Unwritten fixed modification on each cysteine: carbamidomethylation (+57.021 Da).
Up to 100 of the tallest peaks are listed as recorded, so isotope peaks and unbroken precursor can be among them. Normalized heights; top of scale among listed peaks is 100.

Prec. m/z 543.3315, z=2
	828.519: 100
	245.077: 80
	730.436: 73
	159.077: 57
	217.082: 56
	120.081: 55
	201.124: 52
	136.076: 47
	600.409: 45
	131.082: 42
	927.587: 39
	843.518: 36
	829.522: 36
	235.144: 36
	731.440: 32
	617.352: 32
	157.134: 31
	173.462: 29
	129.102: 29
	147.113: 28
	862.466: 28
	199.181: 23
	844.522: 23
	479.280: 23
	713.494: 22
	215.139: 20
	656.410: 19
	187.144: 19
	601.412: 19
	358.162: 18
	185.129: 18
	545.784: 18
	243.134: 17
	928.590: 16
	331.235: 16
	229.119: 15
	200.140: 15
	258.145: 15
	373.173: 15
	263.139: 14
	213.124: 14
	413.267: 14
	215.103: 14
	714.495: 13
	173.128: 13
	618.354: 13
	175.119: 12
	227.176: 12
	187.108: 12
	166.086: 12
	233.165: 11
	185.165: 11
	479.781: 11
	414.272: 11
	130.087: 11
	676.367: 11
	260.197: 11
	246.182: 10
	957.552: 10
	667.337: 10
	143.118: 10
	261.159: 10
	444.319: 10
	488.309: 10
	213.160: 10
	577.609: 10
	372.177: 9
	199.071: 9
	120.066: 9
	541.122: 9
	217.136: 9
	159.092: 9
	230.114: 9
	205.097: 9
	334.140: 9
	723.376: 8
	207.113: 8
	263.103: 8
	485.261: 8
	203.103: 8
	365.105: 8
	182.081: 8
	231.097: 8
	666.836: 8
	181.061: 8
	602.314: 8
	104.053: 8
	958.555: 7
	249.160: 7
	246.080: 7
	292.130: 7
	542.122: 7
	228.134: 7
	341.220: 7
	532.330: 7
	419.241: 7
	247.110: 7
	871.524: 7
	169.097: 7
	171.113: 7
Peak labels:
y1-H2O	129.102
y1-NH3	130.087
a2	131.082
y1	147.113
b2	159.077
b3	258.145
y2	260.197
y3	331.235
internal GVLA	341.220
b4	373.173
y4	444.319
y6	600.409
y6 isotope	601.412
y7	713.494
y7 isotope	714.495
y8	828.519
y8 isotope	829.522
y9	927.587
y9 isotope	928.590
Sequence: SAVDLGVLALK (confident, 99%)
Modifications: none
Molecular formula: C49H88N12O15
Precursor error: -0.7 ppm
Intensity explained: 28%
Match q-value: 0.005
Neutral mass: 1084.648 Da
Residues whose order the peaks leave open: S1-A2, G6-V7

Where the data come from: Proteins were proteolysed with trypsin. Spectra from Orbitrap Fusion, fragmentation method HCD.